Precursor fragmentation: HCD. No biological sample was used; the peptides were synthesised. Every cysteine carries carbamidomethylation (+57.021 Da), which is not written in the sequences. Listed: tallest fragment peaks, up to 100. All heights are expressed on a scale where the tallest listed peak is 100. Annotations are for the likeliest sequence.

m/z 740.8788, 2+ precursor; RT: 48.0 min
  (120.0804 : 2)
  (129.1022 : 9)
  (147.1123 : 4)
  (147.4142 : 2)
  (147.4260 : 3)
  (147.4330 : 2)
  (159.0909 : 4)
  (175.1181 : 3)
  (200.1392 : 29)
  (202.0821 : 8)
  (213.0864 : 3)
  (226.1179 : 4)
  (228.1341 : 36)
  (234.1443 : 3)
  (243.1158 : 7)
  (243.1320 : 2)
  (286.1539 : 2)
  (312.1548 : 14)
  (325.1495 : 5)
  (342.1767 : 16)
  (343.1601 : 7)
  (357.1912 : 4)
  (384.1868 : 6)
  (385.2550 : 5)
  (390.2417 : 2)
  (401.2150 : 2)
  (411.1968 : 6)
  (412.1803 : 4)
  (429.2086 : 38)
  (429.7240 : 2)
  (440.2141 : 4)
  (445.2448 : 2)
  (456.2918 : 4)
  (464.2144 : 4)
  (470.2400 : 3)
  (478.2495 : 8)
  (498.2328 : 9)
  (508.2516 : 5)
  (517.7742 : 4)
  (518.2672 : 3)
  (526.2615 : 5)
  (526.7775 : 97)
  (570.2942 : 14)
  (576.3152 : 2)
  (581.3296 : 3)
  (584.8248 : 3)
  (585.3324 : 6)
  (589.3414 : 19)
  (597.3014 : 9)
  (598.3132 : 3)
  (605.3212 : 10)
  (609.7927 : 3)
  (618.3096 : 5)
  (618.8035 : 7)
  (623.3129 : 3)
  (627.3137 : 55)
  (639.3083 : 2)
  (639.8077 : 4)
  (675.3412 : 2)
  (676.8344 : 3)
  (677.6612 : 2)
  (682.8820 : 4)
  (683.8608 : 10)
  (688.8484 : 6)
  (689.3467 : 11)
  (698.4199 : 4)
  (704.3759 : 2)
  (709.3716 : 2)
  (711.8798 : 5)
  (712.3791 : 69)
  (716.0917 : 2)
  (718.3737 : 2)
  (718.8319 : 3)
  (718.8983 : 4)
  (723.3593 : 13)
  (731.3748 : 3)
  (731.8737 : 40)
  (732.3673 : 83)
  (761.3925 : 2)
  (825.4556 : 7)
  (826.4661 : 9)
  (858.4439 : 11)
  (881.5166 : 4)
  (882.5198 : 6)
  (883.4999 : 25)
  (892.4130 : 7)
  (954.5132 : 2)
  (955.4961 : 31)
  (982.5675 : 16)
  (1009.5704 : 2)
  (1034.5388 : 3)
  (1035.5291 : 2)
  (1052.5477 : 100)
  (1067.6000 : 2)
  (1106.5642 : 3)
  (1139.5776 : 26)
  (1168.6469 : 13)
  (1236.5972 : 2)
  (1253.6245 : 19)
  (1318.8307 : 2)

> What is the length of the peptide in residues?
Peptide length = 14 residues.

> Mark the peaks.
- 147.1123: y1
- 234.1443: y2
- 390.2417: y3
- 589.3414: y5
- 761.3925: y7
- 858.4439: y8
- 429.7240: y8 2+
- 955.4961: y9
- 478.2495: y9 2+
- 1052.5477: y10
- 526.7775: y10 2+
- 1139.5776: y11
- 570.2942: y11 2+
- 1253.6245: y12
- 627.3137: y12 2+
- 683.8608: y13 2+
- 228.1341: b2
- 342.1767: b3
- 429.2086: b4
- 526.2615: b5
- 623.3129: b6
- 892.4130: b9
- 129.1022: y1-H2O
- 1034.5388: y10-H2O
- 1035.5291: y10-NH3
- 517.7742: y10-H2O 2+
- 518.2672: y10-NH3 2+
- 1236.5972: y12-NH3
- 618.3096: y12-H2O 2+
- 618.8035: y12-NH3 2+
- 675.3412: y13-NH3 2+
- 325.1495: b3-NH3
- 411.1968: b4-H2O
- 412.1803: b4-NH3
- 508.2516: b5-H2O
- 200.1392: a2
- 401.2150: a4
- 731.8737: prec-H2O 2+
- 732.3673: prec-NH3 2+
- 202.0821: internal-NS
- 464.2144: internal-PPPGD

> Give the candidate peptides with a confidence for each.
#1 NINSPPPGDQARSK (confidence 0.99)

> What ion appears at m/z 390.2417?
The peak at m/z 390.2417 is y3: the last 3 residues (RSK), charge 1+.

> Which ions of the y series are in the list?
y1, y2, y3, y5, y7, y8, y9, y10, y11, y12 and y13.